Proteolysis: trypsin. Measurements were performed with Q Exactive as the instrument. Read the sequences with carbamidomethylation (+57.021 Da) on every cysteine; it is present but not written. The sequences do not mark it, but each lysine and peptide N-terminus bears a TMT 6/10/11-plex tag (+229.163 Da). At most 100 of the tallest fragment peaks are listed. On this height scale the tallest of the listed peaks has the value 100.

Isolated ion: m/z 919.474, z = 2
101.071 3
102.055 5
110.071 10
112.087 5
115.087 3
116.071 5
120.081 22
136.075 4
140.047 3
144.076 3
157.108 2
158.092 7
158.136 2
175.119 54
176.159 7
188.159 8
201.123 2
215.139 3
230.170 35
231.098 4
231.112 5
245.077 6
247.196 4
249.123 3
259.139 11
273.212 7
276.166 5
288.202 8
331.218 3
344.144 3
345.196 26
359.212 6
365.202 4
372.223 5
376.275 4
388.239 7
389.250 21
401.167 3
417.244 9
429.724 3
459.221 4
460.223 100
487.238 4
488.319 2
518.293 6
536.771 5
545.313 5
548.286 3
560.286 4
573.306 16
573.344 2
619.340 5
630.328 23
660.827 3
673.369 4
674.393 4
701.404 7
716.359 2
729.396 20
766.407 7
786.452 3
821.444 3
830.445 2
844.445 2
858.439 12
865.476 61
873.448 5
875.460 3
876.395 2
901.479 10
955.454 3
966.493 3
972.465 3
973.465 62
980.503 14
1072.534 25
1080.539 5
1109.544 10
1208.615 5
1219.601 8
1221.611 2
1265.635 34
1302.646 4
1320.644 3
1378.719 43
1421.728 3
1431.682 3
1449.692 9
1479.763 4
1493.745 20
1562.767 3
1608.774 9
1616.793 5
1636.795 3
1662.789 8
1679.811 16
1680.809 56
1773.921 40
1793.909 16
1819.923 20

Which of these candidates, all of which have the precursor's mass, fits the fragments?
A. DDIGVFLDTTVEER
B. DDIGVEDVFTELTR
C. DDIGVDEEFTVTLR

B - DDIGVEDVFTELTR. b and y ions matched: 11 for A, 25 for B and 17 for C.

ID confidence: 0.99
Labelled peaks:
- 175.119: y1
- 276.166: y2
- 389.250: y3
- 518.293: y4
- 619.340: y5
- 766.407: y6
- 865.476: y7
- 980.503: y8
- 1109.544: y9
- 1208.615: y10
- 1265.635: y11
- 1378.719: y12
- 1493.745: y13
- 345.196: b1
- 460.223: b2
- 573.306: b3
- 630.328: b4
- 729.396: b5
- 858.439: b6
- 973.465: b7
- 1072.534: b8
- 1219.601: b9
- 1320.644: b10
- 1449.692: b11
- 1562.767: b12
- 157.108: y1-H2O
- 158.092: y1-NH3
- 259.139: y2-NH3
- 372.223: y3-NH3
- 955.454: b7-H2O
- 1302.646: b10-H2O
- 1431.682: b11-H2O
- 545.313: a3
- 701.404: a5
- 830.445: a6
- 215.139: internal LT
- 231.098: internal TE
- 231.112: internal FT-H2O
- 245.077: internal ED
- 249.123: internal FT
- 344.144: internal VED
- 401.167: internal GVED
- 102.055: immonium E
- 112.087: immonium R-NH3
- 120.081: immonium F
- 230.170: cleaved tag